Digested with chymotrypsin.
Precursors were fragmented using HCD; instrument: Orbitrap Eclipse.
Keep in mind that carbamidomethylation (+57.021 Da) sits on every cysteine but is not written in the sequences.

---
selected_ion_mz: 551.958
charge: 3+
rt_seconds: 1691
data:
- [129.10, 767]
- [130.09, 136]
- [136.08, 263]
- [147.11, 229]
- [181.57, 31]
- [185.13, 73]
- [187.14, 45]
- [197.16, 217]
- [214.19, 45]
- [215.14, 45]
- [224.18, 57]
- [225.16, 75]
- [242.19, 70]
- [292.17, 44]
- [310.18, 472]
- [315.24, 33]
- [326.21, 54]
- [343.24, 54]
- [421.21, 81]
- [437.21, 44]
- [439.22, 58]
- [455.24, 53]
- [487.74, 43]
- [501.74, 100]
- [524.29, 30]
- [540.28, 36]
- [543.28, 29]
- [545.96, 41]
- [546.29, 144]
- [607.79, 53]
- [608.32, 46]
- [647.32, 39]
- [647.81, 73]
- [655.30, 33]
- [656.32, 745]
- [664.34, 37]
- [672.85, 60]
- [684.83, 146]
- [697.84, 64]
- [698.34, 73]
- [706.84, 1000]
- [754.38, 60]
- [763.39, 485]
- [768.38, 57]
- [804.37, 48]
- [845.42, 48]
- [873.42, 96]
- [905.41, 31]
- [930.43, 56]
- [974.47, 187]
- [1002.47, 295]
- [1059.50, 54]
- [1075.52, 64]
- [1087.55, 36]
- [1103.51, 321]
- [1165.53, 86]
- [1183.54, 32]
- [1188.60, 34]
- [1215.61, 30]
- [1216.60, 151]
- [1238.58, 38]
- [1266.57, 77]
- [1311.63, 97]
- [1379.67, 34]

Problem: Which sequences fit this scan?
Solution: KITPGARGAFSEEYK
How sure: secure, 99%

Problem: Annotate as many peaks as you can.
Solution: 147.11 y1+, 310.18 y2+, 439.22 y3+, 930.43 y8+, 607.79 y11++, 1311.63 y12+, 656.32 y12++, 706.84 y13++, 763.39 y14++, 242.19 b2+, 343.24 b3+, 672.85 b13++, 754.38 b14++, 129.10 y1-H2O+, 130.09 y1-NH3+, 292.17 y2-H2O+, 421.21 y3-H2O+, 647.32 y12-H2O++, 647.81 y12-NH3++, 697.84 y13-H2O++, 224.18 b2-H2O+, 225.16 b2-NH3+, 326.21 b3-NH3+, 664.34 b13-NH3++, 214.19 a2+, 315.24 a3+, 545.96 prec-H2O+++, 546.29 prec-NH3+++, 187.14 IT-CO internal, 215.14 IT internal, 136.08 Y immonium, 698.34 y13-H2O++ isotope

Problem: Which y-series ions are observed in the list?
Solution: y1, y2, y3, y8, y11, y12, y13 and y14.